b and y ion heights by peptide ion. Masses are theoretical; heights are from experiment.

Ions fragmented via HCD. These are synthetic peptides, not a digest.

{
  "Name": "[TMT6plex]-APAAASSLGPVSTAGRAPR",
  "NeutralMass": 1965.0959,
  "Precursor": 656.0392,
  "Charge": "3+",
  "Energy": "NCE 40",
  "ions": {"172.108": [0.01, "y3++"], "175.119": [0.22, "y1+"], "250.159": [0.01, "y4++"], "272.172": [0.19, "y2+"], "278.669": [0.02, "y5++"], "301.207": [0.81, "b1+"], "314.188": [0.05, "y6++"], "343.209": [0.15, "y3+"], "364.712": [0.04, "y7++"], "398.260": [0.03, "b2+"], "408.228": [0.06, "y8++"], "469.297": [0.23, "b3+"], "506.288": [0.26, "y10++"], "534.799": [0.28, "y11++"], "540.334": [0.57, "b4+"], "556.331": [0.06, "y5+"], "591.341": [0.09, "y12++"], "611.371": [0.40, "b5+"], "627.369": [0.08, "y6+"], "634.857": [0.09, "y13++"], "678.373": [0.10, "y14++"], "698.403": [0.28, "b6+"], "713.892": [0.10, "y15++"], "728.416": [0.08, "y7+"], "749.410": [0.15, "y16++"], "784.929": [0.11, "y17++"], "785.435": [0.59, "b7+"], "812.454": [0.08, "b16++"], "815.448": [0.20, "y8+"], "833.455": [1.00, "y18++"], "847.973": [0.01, "b17++"], "896.499": [0.09, "b18++"], "898.520": [0.17, "b8+"], "914.517": [0.05, "y9+"], "955.541": [0.34, "b9+"], "1011.569": [0.15, "y10+"], "1068.591": [0.22, "y11+"], "1151.662": [0.01, "b11+"], "1181.675": [0.05, "y12+"], "1268.707": [0.03, "y13+"], "1339.742": [0.05, "b13+"], "1355.739": [0.05, "y14+"], "1410.779": [0.03, "b14+"], "1426.776": [0.02, "y15+"], "1497.813": [0.01, "y16+"]}
}

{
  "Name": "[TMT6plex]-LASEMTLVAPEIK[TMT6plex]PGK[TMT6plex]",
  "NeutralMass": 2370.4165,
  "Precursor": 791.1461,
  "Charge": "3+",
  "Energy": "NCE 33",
  "ions": {"343.254": [0.21, "b1+"], "376.276": [0.07, "y1+"], "414.291": [0.15, "b2+"], "433.297": [0.03, "y2+"], "444.308": [0.14, "y4++"], "500.850": [0.28, "y5++"], "530.350": [0.85, "y3+"], "565.371": [0.01, "y6++"], "613.897": [1.00, "y7++"], "630.366": [0.18, "b4+"], "649.416": [0.40, "y8++"], "698.950": [0.14, "y9++"], "755.492": [0.07, "y10++"], "761.406": [0.15, "b5+"], "806.016": [0.06, "y11++"], "862.454": [0.24, "b6+"], "871.536": [0.04, "y12++"], "887.608": [0.10, "y4+"], "921.544": [0.33, "b13++"], "936.057": [0.02, "y13++"], "975.538": [0.21, "b7+"], "979.573": [0.03, "y14++"], "1000.692": [0.03, "y5+"], "1015.092": [0.04, "y15++"], "1074.607": [0.17, "b8+"], "1129.734": [0.02, "y6+"], "1145.644": [0.16, "b9+"], "1226.787": [0.21, "y7+"], "1297.824": [0.06, "y8+"], "1371.739": [0.01, "b11+"], "1396.893": [0.01, "y9+"]}
}

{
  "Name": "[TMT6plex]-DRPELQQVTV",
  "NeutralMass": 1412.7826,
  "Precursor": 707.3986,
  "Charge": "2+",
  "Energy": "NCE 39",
  "ions": {"118.086": [0.09, "y1+"], "219.134": [0.37, "y2+"], "345.197": [0.21, "b1+"], "420.742": [0.14, "b5++"], "484.772": [0.81, "b6++"], "501.298": [0.14, "b2+"], "535.304": [0.49, "y9++"], "548.801": [1.00, "b7++"], "598.335": [0.13, "b8++"], "648.859": [0.04, "b9++"], "727.394": [0.11, "b4+"], "840.478": [0.07, "b5+"], "913.499": [0.02, "y8+"], "968.536": [0.17, "b6+"], "1069.600": [0.08, "y9+"], "1096.595": [0.11, "b7+"], "1195.663": [0.01, "b8+"]}
}

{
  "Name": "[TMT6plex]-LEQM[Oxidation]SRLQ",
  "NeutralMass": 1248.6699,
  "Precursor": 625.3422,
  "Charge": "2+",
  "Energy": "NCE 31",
  "ions": {"147.076": [0.51, "y1+"], "260.160": [0.21, "y2+"], "343.254": [0.37, "b1+"], "472.297": [0.40, "b2+"], "495.766": [0.99, "b6++"], "503.294": [0.16, "y4+"], "552.308": [1.00, "b7++"], "600.355": [0.13, "b3+"], "747.391": [0.28, "b4+"], "778.388": [0.25, "y6+"], "834.423": [0.24, "b5+"], "907.430": [0.51, "y7+"]}
}

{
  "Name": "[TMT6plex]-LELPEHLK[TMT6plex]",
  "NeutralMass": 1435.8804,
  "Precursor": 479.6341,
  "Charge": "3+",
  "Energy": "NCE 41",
  "ions": {"313.713": [0.16, "y3++"], "343.254": [0.21, "b1+"], "376.276": [0.65, "y1+"], "426.761": [0.03, "y5++"], "472.297": [1.00, "b2+"], "474.771": [0.03, "b6++"], "489.360": [0.70, "y2+"], "585.381": [0.67, "b3+"], "626.419": [0.13, "y3+"], "682.434": [0.07, "b4+"], "755.461": [0.04, "y4+"], "811.476": [0.24, "b5+"], "852.514": [0.04, "y5+"]}
}

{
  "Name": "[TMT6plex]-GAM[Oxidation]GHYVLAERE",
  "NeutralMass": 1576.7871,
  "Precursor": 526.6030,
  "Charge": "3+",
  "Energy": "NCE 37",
  "ions": {"148.060": [0.03, "y1+"], "287.192": [0.02, "b1+"], "350.176": [0.71, "b5++"], "358.229": [0.12, "b2+"], "431.708": [0.28, "b6++"], "433.204": [0.07, "y3+"], "481.242": [0.11, "b7++"], "504.241": [0.38, "y4+"], "505.264": [0.34, "b3+"], "508.762": [0.05, "y8++"], "537.272": [0.02, "y9++"], "537.784": [0.03, "b8++"], "562.286": [0.35, "b4+"], "573.302": [0.01, "b9++"], "617.325": [0.94, "y5+"], "699.345": [0.16, "b5+"], "716.394": [1.00, "y6+"], "862.408": [0.03, "b6+"], "879.457": [0.73, "y7+"], "1016.516": [0.02, "y8+"], "1073.537": [0.02, "y9+"]}
}

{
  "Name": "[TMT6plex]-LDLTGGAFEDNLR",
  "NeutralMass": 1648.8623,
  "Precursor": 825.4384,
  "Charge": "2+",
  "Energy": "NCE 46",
  "ions": {"175.119": [0.62, "y1+"], "288.203": [0.11, "y2+"], "343.254": [0.24, "b1+"], "402.246": [0.56, "y3+"], "458.281": [1.00, "b2+"], "517.273": [0.11, "y4+"], "571.365": [0.17, "b3+"], "646.315": [0.02, "y5+"], "672.413": [0.09, "b4+"], "729.434": [0.11, "b5+"], "786.456": [0.36, "b6+"], "793.384": [0.02, "y6+"], "857.493": [0.20, "b7+"], "864.421": [0.02, "y7+"], "921.442": [0.02, "y8+"], "978.464": [0.05, "y9+"], "1004.561": [0.03, "b8+"], "1079.512": [0.03, "y10+"], "1192.596": [0.06, "y11+"], "1248.631": [0.01, "b10+"], "1307.623": [0.01, "y12+"]}
}

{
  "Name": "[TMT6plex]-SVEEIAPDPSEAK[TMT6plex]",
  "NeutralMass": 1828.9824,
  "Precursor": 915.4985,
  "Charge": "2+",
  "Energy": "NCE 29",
  "ions": {"317.202": [0.05, "b1+"], "376.276": [0.08, "y1+"], "416.271": [0.07, "b2+"], "447.313": [0.10, "y2+"], "545.313": [0.10, "b3+"], "576.355": [0.02, "y3+"], "674.356": [0.21, "b4+"], "760.440": [1.00, "y5+"], "787.440": [0.33, "b5+"], "858.477": [0.55, "b6+"], "875.467": [0.02, "y6+"], "972.520": [0.47, "y7+"], "1043.557": [0.25, "y8+"], "1070.557": [0.68, "b8+"], "1156.641": [0.07, "y9+"], "1285.684": [0.06, "y10+"], "1383.684": [0.04, "b11+"], "1414.726": [0.04, "y11+"], "1454.721": [0.03, "b12+"], "1513.795": [0.02, "y12+"]}
}

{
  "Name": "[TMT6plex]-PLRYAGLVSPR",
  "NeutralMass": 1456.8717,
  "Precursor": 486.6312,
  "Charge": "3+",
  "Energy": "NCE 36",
  "ions": {"175.119": [0.73, "y1+"], "229.640": [0.03, "y4++"], "272.172": [0.28, "y2+"], "286.182": [0.02, "y5++"], "298.708": [0.55, "b3++"], "327.223": [0.04, "b1+"], "359.204": [0.41, "y3+"], "380.239": [0.05, "b4++"], "440.307": [0.30, "b2+"], "444.269": [0.27, "b6++"], "458.272": [0.66, "y4+"], "500.811": [0.72, "b7++"], "509.793": [0.07, "y9++"], "550.345": [0.59, "b8++"], "566.335": [0.08, "y10++"], "571.356": [0.25, "y5+"], "593.861": [0.70, "b9++"], "628.378": [1.00, "y6+"], "642.387": [0.48, "b10++"], "699.415": [0.59, "y7+"], "862.478": [0.52, "y8+"], "887.530": [0.10, "b6+"], "1000.614": [0.20, "b7+"], "1099.682": [0.06, "b8+"], "1186.715": [0.03, "b9+"]}
}

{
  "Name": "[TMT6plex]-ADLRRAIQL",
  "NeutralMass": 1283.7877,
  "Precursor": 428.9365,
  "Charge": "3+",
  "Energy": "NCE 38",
  "ions": {"132.102": [0.06, "y1+"], "260.160": [0.02, "y2+"], "301.207": [0.10, "b1+"], "378.746": [0.83, "y6++"], "416.234": [1.00, "b2+"], "435.288": [0.71, "y7++"], "456.782": [0.02, "b6++"], "513.325": [0.05, "b7++"], "600.383": [0.01, "y5+"]}
}

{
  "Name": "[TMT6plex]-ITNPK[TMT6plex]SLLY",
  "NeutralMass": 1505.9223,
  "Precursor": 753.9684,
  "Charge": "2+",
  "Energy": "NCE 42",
  "ions": {"182.081": [0.02, "y1+"], "295.165": [0.02, "y2+"], "343.254": [0.79, "b1+"], "444.302": [0.52, "b2+"], "506.831": [0.44, "b5++"], "550.347": [0.91, "b6++"], "558.345": [1.00, "b3+"], "606.889": [0.49, "b7++"], "663.431": [0.22, "b8++"], "852.539": [0.15, "y5+"], "949.592": [0.70, "y6+"], "1012.656": [0.04, "b5+"], "1063.635": [0.12, "y7+"], "1164.683": [0.21, "y8+"]}
}

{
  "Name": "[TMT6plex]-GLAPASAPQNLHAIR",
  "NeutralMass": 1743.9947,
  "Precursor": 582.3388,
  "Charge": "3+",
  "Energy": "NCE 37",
  "ions": {"175.119": [0.16, "y1+"], "248.653": [0.04, "y4++"], "287.192": [0.04, "b1+"], "288.203": [0.05, "y2+"], "359.240": [0.12, "y3+"], "400.276": [0.20, "b2+"], "426.246": [0.03, "y7++"], "471.313": [1.00, "b3+"], "474.772": [0.25, "y8++"], "496.299": [0.23, "y4+"], "510.291": [0.02, "y9++"], "568.366": [0.03, "b4+"], "609.383": [0.12, "y5+"], "639.403": [0.30, "b5+"], "673.370": [0.01, "y13++"], "723.426": [0.28, "y6+"], "726.435": [0.37, "b6+"], "797.472": [0.26, "b7+"], "851.485": [0.16, "y7+"], "948.537": [0.53, "y8+"], "1019.574": [0.04, "y9+"], "1106.607": [0.04, "y10+"], "1136.626": [0.02, "b10+"], "1177.644": [0.02, "y11+"], "1249.710": [0.01, "b11+"]}
}

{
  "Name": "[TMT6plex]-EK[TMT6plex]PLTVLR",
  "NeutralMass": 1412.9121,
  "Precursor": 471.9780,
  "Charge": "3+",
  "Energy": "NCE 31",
  "ions": {"175.119": [0.75, "y1+"], "288.203": [0.02, "y2+"], "349.732": [0.01, "y6++"], "358.739": [0.34, "b2++"], "359.213": [0.06, "b1+"], "387.271": [0.02, "y3+"], "407.265": [0.03, "b3++"], "463.807": [0.15, "b4++"], "488.319": [0.04, "y4+"], "514.331": [0.59, "b5++"], "528.361": [0.22, "y7++"], "563.865": [1.00, "b6++"], "601.403": [0.02, "y5+"], "620.407": [0.68, "b7++"], "698.456": [0.26, "y6+"], "1027.655": [0.02, "b5+"], "1126.724": [0.01, "b6+"]}
}

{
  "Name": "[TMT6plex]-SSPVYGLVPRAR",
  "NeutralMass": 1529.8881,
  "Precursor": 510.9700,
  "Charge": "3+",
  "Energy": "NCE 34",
  "ions": {"175.119": [0.75, "y1+"], "404.234": [0.50, "b2+"], "499.310": [1.00, "y4+"], "600.355": [1.00, "b4+"], "768.484": [0.25, "y7+"], "820.440": [0.75, "b6+"], "933.524": [0.25, "b7+"]}
}